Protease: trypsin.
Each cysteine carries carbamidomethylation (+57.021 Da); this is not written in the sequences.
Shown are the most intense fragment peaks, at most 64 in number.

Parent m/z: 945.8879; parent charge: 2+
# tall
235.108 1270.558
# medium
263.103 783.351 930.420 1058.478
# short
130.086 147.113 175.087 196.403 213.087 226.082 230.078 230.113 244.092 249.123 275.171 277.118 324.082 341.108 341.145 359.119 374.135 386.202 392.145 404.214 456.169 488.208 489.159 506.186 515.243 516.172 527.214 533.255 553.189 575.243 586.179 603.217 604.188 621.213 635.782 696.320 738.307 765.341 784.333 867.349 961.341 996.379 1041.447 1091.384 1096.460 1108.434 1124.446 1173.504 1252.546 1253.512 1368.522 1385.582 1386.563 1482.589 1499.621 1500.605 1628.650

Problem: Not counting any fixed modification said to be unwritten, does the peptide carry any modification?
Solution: Modifications to report: none.

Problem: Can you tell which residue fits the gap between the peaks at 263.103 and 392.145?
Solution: The spacing comes out at 129.042. That corresponds to glutamate (E), residue mass 129.043.

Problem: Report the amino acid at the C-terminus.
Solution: Lysine, symbol K.

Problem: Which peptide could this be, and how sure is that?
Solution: DFENDPDQFSYEEGAK
Probability: 0.99

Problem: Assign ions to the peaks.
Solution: y1 147.113, y3 275.171, y4 404.214, y5 533.255, y6 696.320, y7 783.351, y8 930.420, y9 1058.478, y10 1173.504, y11 1270.558, y11^2 635.782, y12 1385.582, y13 1499.621, b2 263.103, b3 392.145, b4 506.186, b5 621.213, y1-17 130.086, y4-18 386.202, y5-18 515.243, y7-18 765.341, y9-17 1041.447, y11-18 1252.546, y13-17 1482.589, b3-18 374.135, b4-17 489.159, b5-17 604.188, b9-17 1091.384, a2 235.108, int DP 213.087, int EN-18 226.082, int ND 230.078, int EN 244.092, int FE-28 249.123, int FE 277.118, int END-18 341.108, int PDQ 341.145, int END 359.119, int ENDP 456.169, int FSYE 527.214, int PDQFS 575.243, int PDQFSY 738.307

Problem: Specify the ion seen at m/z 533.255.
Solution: m/z 533.255 is assigned as y5, that is, the last 5 residues (EEGAK), charge 1+.

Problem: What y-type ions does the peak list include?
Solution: y1, y3, y4, y5, y6, y7, y8, y9, y10, y11, y12 and y13.

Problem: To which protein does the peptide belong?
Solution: alpha-glucosidase (SMACR_05780, A0A8S8ZEP9), residues 581 to 596.